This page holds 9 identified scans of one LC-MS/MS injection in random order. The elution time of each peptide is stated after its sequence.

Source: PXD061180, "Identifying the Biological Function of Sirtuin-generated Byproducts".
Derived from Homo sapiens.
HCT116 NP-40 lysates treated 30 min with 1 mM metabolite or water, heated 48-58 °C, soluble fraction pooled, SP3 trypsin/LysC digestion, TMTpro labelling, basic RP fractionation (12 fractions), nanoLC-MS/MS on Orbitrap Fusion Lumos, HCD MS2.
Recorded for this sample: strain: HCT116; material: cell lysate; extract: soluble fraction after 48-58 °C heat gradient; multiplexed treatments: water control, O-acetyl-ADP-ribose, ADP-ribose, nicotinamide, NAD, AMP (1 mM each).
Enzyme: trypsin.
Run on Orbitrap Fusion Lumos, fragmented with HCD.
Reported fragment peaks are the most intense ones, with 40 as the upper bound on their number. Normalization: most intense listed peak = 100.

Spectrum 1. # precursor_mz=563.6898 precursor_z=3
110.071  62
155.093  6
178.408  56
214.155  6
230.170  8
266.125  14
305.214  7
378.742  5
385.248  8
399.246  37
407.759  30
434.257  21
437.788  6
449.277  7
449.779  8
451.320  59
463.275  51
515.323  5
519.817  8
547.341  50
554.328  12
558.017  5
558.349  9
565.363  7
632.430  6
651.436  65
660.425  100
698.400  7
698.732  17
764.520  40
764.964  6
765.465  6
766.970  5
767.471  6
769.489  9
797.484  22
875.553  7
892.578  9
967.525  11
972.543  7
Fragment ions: b3 660.425 | y3 651.436 | H immonium 110.071 | y1 451.320 | b5 2+ 463.275 | b2 547.341 | y4 764.520 | b4 2+ 399.246 | b4 797.484 | b1 434.257 | internal-HQ 266.125 | b7-H2O 2+ 554.328 | p-NH3 3+ M+1 558.349 | a4 769.489 | y5 892.578 | b6 2+ 519.817 | y5-NH3 875.553 | tag ion 305.214 | a3 632.430 | y5-H2O 2+ 437.788 | y6 2+ 515.323 | p-NH3 3+ 558.017
Ranked matches:
  (+304.21)-EIIHQLSIK(+304.21)	99%
RT (min): 45.3

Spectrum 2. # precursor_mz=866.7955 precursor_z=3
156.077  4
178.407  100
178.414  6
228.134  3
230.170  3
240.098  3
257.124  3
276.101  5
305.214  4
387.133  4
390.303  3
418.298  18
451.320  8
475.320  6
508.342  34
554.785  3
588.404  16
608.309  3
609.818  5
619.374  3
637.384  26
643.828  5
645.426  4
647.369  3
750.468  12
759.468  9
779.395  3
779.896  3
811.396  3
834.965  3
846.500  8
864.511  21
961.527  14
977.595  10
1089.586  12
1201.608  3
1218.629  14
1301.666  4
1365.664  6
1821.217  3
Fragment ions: y2 508.342 | y3 637.384 | y5 864.511 | b1 418.298 | b3 588.404 | b7 961.527 | b9 1218.629 | y4 750.468 | b8 1089.586 | y6 977.595 | b5 759.468 | b6 846.500 | y1 451.320 | b10 1365.664 | b2 475.320 | internal-M(+15.99)Q 276.101 | b4 645.426 | tag ion 305.214 | b10-CH4SO 1301.666 | y3-H2O 619.374 | internal-LN 228.134 | internal-QQ 257.124 | a1 390.303 | b9-NH3 1201.608
Ranked matches:
  (+304.21)-IGIGNSDQEM(+15.99)QQLNLEGK(+304.21)	99%
RT (min): 47.9

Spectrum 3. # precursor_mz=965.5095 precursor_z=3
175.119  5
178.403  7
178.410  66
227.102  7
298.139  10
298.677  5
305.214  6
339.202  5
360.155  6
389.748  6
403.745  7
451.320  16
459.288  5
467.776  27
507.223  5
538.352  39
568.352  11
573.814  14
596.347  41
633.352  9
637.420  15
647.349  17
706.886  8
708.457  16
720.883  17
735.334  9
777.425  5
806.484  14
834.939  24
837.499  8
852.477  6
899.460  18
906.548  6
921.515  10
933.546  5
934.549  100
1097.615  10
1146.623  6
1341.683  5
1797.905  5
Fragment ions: b6 934.549 | b3 596.347 | y2 538.352 | b6 2+ 467.776 | b12 2+ 834.939 | b13 2+ 899.460 | b9 2+ 647.349 | b10 2+ 720.883 | y4 708.457 | y1 451.320 | y3 637.420 | b5 806.484 | b8 2+ 573.814 | a3 568.352 | internal-PEA 298.139 | y7 1097.615 | internal-PDFFLD 735.334 | y5 837.499 | internal-PE 227.102 | b5 2+ 403.745 | a6 906.548 | internal-PDF 360.155 | tag ion 305.214 | b8 1146.623 | b11 2+ 777.425 | b2 459.288 | y9 1341.683 | b3 2+ 298.677 | internal-PLQ 339.202 | internal-PDFF 507.223 | b13 1797.905
Ranked matches:
  (+304.21)-PGHPLQPDFFLDEYPEAVSK(+304.21)	99%
RT (min): 79.9

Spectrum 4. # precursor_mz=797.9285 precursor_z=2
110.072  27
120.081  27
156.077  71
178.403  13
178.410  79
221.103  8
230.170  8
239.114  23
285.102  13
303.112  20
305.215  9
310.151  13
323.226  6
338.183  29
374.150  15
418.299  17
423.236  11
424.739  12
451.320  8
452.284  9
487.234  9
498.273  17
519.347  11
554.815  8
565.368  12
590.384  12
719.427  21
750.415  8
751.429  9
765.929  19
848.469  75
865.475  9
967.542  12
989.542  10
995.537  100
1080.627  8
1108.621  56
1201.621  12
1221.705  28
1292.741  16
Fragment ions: b6 995.537 | b5 848.469 | y1 156.077 | b7 1108.621 | b8 1221.705 | F immonium 120.081 | H immonium 110.072 | y2-CH4SO 239.114 | b4 719.427 | y2 303.112 | p-CH4SO 2+ 765.929 | b1 418.299 | b9 1292.741 | y3 374.150 | y2-H2O 285.102 | y3-CH4SO 310.151 | b3 590.384 | a6 967.542 | y4-CH4SO 423.236 | b2 519.347 | tag ion 305.215 | y4 487.234 | a7 1080.627
Ranked matches:
  (+304.21)-LTAEEFILAM(+15.99)H	99%
RT (min): 68.6

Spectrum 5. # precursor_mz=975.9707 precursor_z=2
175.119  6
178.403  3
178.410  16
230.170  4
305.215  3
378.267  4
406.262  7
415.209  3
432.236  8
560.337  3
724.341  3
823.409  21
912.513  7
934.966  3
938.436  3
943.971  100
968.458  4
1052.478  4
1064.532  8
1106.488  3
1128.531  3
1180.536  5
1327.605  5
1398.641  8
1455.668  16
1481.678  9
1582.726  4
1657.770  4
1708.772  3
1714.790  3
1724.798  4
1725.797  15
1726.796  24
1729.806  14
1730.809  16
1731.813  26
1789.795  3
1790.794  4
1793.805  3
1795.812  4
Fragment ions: p-CH4SO 2+ 943.971 | y6 823.409 | y12-CH4SO 1481.678 | y3 432.236 | y11 1398.641 | b7-CH4SO 1064.532 | b1 406.262 | y1 175.119 | y10 1327.605 | y9 1180.536 | a1 378.267 | y8 1052.478 | b3-CH4SO 560.337 | b7 1128.531 | y7 938.436 | y5 724.341 | y3-NH3 415.209 | tag ion 305.215
Ranked matches:
  (+304.21)-TM(+15.99)AFQNDVYEWAR	99%
RT (min): 48.7

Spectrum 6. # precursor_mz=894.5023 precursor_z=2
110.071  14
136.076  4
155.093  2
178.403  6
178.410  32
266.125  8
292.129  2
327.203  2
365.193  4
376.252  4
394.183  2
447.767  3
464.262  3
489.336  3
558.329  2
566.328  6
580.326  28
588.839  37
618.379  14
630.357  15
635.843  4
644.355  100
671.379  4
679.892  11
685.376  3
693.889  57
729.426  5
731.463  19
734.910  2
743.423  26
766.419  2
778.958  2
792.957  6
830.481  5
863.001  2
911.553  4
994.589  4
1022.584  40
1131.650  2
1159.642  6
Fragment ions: b8 2+ 644.355 | b9 2+ 693.889 | b6 1022.584 | b7 2+ 580.326 | b10 2+ 743.423 | b4 731.463 | H immonium 110.071 | b3 618.379 | internal-QH 266.125 | b11 2+ 792.957 | b7 1159.642 | a6 994.589 | b8-NH3 2+ 635.843 | internal-HQV 365.193 | b1 376.252 | Y immonium 136.076 | b9-NH3 2+ 685.376 | b2 489.336 | internal-HQVV 464.262 | internal-YQ 292.129 | b10-NH3 2+ 734.910 | internal-QVV 327.203 | y7 766.419 | internal-QHQ 394.183 | a7 1131.650
Ranked matches:
  (+304.21)-ALEIYQHQVVVAN	99%
RT (min): 44.4

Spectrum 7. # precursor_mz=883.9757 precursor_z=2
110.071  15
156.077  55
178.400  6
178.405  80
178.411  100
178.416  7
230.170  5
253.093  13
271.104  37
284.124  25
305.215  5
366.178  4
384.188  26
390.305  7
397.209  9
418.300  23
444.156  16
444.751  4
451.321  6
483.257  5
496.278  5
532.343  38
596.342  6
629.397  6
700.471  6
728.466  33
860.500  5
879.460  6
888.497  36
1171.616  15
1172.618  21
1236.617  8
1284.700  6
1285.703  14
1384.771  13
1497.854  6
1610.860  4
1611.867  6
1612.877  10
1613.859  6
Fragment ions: y1 156.077 | b2 532.343 | y2 271.104 | b5 888.497 | b4 728.466 | y3 384.188 | internal-PAD 284.124 | b1 418.300 | b8 M+1 1172.618 | internal-C(+57.02)PAD 444.156 | b8 1171.616 | H immonium 110.071 | y2-H2O 253.093 | b12 M+1 1612.877 | internal-PADL 397.209 | a1 390.305 | b9 1284.700 | y8 879.460 | y5 596.342 | a4 700.471 | b3 629.397 | b12 1611.867 | internal-PADLV 496.278 | tag ion 305.215 | y4 483.257 | a5 860.500 | y3-H2O 366.178
Ranked matches:
  (+304.21)-INPVC(+57.02)PADLVIDH	99%
RT (min): 69.4

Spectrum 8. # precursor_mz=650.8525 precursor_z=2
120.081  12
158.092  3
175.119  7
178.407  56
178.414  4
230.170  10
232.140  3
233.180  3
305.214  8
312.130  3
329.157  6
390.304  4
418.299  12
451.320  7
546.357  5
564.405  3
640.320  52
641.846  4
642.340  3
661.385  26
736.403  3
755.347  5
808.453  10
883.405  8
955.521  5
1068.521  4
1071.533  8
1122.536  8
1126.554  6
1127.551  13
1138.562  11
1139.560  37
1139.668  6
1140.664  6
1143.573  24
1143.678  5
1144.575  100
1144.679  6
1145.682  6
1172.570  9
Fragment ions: y5 640.320 | b3 661.385 | b1 418.299 | F immonium 120.081 | b4 808.453 | y7 883.405 | tag ion 305.214 | y1 175.119 | y3-NH3 329.157 | b5 955.521 | y6 755.347 | b2 546.357 | a1 390.304 | p-H2O 2+ 641.846 | p-NH3 2+ 642.340 | y2 232.140 | y1-NH3 158.092
Ranked matches:
  (+304.21)-LQDFFNGR	99%
RT (min): 52.9

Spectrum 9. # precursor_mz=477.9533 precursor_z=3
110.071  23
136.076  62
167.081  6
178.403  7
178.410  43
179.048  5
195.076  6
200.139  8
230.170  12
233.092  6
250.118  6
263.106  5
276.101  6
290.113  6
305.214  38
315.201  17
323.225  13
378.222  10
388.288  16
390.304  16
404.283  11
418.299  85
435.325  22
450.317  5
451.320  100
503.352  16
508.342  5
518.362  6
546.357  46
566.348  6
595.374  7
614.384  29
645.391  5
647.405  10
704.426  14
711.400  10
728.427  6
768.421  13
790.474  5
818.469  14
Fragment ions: y1 451.320 | b1 418.299 | Y immonium 136.076 | b2 546.357 | tag ion 305.214 | y2 614.384 | a1 390.304 | b4 704.426 | b5 818.469 | y4-NH3 768.421 | b3 647.405 | y3-NH3 711.400 | y3 728.427 | a2 518.362 | a5 790.474
Ranked matches:
  (+304.21)-LQTGNYK(+304.21)	99%
RT (min): 17.9